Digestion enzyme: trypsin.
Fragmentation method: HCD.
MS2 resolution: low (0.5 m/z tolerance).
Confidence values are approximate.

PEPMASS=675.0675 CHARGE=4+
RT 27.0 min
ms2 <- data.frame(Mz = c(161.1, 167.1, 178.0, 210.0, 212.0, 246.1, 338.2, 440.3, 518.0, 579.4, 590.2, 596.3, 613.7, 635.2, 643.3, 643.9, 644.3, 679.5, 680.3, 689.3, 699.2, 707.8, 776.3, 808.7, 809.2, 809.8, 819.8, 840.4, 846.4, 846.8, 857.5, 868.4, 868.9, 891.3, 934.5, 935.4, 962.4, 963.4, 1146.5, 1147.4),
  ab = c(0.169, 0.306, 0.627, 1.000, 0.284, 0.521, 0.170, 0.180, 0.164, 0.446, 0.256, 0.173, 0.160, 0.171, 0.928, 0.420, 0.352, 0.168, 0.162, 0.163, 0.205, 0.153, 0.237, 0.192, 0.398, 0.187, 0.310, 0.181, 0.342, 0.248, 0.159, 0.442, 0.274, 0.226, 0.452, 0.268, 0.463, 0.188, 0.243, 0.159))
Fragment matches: a2 at 246.1, y12^3 at 518.0, y14^3 at 579.4, b4 at 590.2, y5 at 596.3, y10^2 at 643.3, y6-H2O at 679.5, y11^2 at 707.8, y12^2 at 776.3, y20^3 at 808.7, y13^2 at 819.8, y21^3 at 846.4, y7 at 857.5, y14^2 at 868.4, b7 at 891.3, b8 at 962.4, b8 M+1 at 963.4, b10 at 1146.5, b10 M+1 at 1147.4
Proposed peptide: C[Carbamidomethyl]IC[Carbamidomethyl]RPGFAPSHEPH[Carbamidomethyl]HC[Carbamidomethyl]TPARPR [doubtful, 35%]; C[Carbamidomethyl]IC[Carbamidomethyl]RPGFAPSHEPHH[Carbamidomethyl]C[Carbamidomethyl]TPARPR [doubtful, 35%]